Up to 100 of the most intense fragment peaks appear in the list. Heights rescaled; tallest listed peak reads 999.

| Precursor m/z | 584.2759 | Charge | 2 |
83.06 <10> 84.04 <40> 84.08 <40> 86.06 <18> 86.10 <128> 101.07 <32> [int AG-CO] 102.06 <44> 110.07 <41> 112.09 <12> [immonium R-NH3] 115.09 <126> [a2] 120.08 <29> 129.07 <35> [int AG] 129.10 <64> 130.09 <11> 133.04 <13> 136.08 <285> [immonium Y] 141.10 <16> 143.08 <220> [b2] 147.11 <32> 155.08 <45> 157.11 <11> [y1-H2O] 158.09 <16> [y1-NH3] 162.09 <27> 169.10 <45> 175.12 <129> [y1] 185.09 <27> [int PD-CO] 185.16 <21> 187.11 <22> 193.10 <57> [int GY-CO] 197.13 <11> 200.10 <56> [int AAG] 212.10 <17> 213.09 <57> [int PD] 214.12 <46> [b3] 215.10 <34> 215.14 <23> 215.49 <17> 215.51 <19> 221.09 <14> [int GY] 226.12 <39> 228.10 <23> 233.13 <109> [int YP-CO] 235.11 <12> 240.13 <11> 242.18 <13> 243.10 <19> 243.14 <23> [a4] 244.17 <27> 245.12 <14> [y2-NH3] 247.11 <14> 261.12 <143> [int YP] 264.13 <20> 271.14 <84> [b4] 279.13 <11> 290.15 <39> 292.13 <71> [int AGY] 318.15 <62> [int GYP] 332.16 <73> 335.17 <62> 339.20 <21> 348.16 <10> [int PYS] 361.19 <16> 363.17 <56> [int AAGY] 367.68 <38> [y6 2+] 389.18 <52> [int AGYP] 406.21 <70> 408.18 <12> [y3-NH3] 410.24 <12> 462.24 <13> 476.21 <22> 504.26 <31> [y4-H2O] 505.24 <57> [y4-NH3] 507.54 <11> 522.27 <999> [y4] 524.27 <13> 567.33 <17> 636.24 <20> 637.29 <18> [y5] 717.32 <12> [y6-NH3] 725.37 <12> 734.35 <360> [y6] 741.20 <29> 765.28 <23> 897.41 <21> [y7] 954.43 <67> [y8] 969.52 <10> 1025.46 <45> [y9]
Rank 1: AAAGYPDPYSR - 0.99
PTMs: none | Monoisotopic mass: 1166.5356 Da | Error: +1.4 ppm | Backbone bonds with an ion: 7 of 10 | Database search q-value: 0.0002 | Protein: Epiplakin (EPPK1, P58107) | Location: 1323-1333 | Stretches of unproven order: P8-S10

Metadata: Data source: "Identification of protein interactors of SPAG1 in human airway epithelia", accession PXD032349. Sample source (organism): Homo sapiens. Protease used: trypsin. Which instrument and fragmentation? Q Exactive HF and HCD.